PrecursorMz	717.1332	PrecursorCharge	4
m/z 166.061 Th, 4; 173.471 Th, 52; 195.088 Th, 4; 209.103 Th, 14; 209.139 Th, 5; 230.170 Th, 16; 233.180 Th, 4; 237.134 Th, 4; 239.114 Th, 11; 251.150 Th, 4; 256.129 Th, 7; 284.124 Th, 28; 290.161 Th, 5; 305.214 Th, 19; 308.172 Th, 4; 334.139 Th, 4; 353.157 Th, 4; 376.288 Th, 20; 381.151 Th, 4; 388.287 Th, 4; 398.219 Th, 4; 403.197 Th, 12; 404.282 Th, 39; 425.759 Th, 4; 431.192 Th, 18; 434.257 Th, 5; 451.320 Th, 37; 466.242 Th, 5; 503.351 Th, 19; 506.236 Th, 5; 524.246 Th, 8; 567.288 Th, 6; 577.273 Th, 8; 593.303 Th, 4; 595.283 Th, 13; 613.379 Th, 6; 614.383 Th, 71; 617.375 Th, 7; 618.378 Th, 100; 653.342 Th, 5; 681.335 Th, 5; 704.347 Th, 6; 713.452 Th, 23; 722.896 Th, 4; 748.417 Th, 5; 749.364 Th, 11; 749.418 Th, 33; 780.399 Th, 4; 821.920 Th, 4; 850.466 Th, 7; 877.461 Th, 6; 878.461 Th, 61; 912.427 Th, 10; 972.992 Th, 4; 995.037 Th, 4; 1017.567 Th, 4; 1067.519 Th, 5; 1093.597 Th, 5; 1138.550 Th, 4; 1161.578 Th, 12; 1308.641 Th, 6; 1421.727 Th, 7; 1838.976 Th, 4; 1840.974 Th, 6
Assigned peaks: 209.103 int. AH; 209.139 int. HV-CO; 237.134 int. HV; 239.114 int. HT; 251.150 int. IH; 284.124 int. EPG; 305.214 cleaved tag; 308.172 int. AHV; 334.139 int. GEF; 376.288 a(1)+; 381.151 int. GDAH; 398.219 int. FIH; 404.282 b(1)+; 425.759 y(4)++; 431.192 int. PGEF; 451.320 y(1)+; 503.351 b(2)+; 614.383 y(2)+; 618.378 b(3)+; 681.335 int. PGEFIH; 713.452 y(3)+; 722.896 y(10)++; 749.418 b(4)+; 850.466 a(5)+; 878.461 b(5)+; 972.992 b(15)++; 1093.597 y(7)+; 1161.578 b(8)+; 1308.641 b(9)+; 1421.727 b(10)+
Candidate: [+304.2054]-VVDMEPGEFIHTLGDAHVYK[+304.2054]
Posterior probability: 0.99
Modifications: an iTRAQ 8-plex tag on the N-terminus and an iTRAQ 8-plex tag on K20
Theoretical neutral mass: 2864.4992 Da
Precursor mass error: +1.6 ppm
Backbone bonds with an ion: 14 of 19
Protein: Thymidylate synthase (CDC21, P06785)
Protein positions: 231-250
Species: Saccharomyces cerevisiae
Neutral mass: 2864.504 Da
Residues the ladder does not order: P6-E8, H11-L13, G14-D15

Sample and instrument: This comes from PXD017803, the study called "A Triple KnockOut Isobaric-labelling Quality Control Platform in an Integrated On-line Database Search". Sample source (organism): Saccharomyces cerevisiae. Cleaved with trypsin. The fragmentation method was HCD.